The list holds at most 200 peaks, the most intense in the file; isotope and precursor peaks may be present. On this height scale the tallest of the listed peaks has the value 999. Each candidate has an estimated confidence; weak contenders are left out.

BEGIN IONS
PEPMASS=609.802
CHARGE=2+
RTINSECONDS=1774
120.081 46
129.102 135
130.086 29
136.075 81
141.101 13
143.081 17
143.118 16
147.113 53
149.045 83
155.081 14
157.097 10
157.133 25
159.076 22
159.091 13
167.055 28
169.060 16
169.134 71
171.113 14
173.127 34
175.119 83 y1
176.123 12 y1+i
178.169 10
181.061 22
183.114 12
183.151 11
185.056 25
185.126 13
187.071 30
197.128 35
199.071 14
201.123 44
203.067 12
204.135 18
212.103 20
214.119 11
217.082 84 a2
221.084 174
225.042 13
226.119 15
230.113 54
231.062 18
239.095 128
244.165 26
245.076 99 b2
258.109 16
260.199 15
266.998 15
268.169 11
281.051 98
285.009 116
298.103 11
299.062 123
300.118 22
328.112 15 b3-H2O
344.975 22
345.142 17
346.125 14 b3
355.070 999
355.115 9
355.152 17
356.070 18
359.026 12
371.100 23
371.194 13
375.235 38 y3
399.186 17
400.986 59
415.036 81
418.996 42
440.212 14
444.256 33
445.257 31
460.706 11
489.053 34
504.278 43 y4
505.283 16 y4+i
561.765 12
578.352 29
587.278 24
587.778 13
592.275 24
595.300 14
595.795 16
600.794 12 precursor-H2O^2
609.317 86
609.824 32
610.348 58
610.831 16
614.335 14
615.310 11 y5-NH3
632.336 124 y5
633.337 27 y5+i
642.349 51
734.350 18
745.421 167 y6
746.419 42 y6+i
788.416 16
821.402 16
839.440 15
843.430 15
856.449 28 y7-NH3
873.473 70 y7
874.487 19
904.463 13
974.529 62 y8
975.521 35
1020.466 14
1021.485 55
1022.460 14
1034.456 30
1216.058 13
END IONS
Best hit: DETQLQESLR
Reliability: very high
Competing matches: n/a
Modifications: none
Formula: C49H83N15O21
Theoretical neutral mass: 1217.5888 Da
Explained intensity: 19%
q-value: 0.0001
Precursor neutral mass: 1217.589 Da
Order not shown by the fragments: D1-E2, S8-L9

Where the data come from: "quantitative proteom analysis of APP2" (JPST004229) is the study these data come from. Source organism: Arabidopsis thaliana. Digested with trypsin. Mass spectrometer Orbitrap Exploris 480, fragmentation HCD.